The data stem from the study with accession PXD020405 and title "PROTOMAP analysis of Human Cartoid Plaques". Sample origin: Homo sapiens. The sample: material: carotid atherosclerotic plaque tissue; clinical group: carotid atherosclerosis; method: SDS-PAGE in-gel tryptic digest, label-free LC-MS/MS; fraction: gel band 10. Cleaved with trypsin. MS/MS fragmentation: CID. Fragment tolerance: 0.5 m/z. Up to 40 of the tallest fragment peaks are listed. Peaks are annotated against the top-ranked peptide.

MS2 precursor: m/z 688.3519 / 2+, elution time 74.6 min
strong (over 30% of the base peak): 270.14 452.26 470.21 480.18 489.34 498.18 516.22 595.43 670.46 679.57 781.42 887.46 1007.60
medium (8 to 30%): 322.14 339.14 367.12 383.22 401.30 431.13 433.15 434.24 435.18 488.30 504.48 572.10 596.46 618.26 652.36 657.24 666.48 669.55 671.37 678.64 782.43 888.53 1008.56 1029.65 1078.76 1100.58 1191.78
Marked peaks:
- y5, 489.34
- y6, 618.26
- y7, 781.42
- y9, 1007.60
- y9²⁺, 504.48
- y11, 1191.78
- b5, 595.43
- b7, 887.46
- b9, 1029.65
- b10, 1100.58
- y4-NH3, 401.30
- a2, 270.14
- precursor-H2O²⁺, 679.57
- y7 iso1, 782.43
- b7 iso1, 888.53
- y9 iso1, 1008.56
Hits:
- (+27.99)-RLAPEYEAAATR, 0.85
Mods: formylation on the N-terminus | Theoretical neutral mass: 1374.6892 Da | Mass error: +0.1 ppm | Matched intensity: 39% | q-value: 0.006 | Observed mass: 1374.689 Da | Order taken from the database: L2-A3, P4-E5, T11-R12